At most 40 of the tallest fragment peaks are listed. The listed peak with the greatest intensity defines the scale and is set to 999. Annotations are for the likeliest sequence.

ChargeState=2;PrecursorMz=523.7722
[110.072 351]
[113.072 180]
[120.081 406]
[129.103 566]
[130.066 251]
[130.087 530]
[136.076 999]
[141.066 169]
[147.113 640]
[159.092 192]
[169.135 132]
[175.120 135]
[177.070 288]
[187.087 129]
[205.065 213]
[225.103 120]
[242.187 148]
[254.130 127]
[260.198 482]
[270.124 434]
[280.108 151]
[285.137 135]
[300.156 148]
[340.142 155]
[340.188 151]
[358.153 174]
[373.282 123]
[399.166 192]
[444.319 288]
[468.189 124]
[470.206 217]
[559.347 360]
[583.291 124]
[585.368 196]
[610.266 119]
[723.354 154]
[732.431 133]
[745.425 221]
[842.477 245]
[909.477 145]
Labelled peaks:
- 147.113: y1+ +K
- 260.198: y2+ +L
- 373.282: y3+ +I
- 444.319: y4+ +A
- 559.347: y5+ +D
- 745.425: y6+ +W
- 842.477: y7+ +P
- 205.065: b2+ +M[+15.9949]G
- 129.103: y1-H2O+
- 130.087: y1-NH3+
- 242.187: y2-H2O+
- 141.066: b2-CH4SO+
- 610.266: b6-CH4SO+
- 177.070: a2+
- 300.156: internal DAI
- 399.166: internal PWD
- 470.206: internal PWDA
- 583.291: internal PWDAI
- 159.092: imm(W)
Proposed peptide: M[+15.9949]GPWDAILK
Conf.: 99%
Also possible: none close
Modifications: oxidation on M1 | Molecular formula: C48H75N11O13S | Calculated mass: 1045.5267 Da | Share of listed intensity explained: 52% | Source protein: Dynein axonemal assembly factor 8 (DNAAF8, Q8IYS4) | Residues: 20-28 | Taxon: Homo sapiens

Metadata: Organism of origin: Homo sapiens. Which fragmentation method? HCD.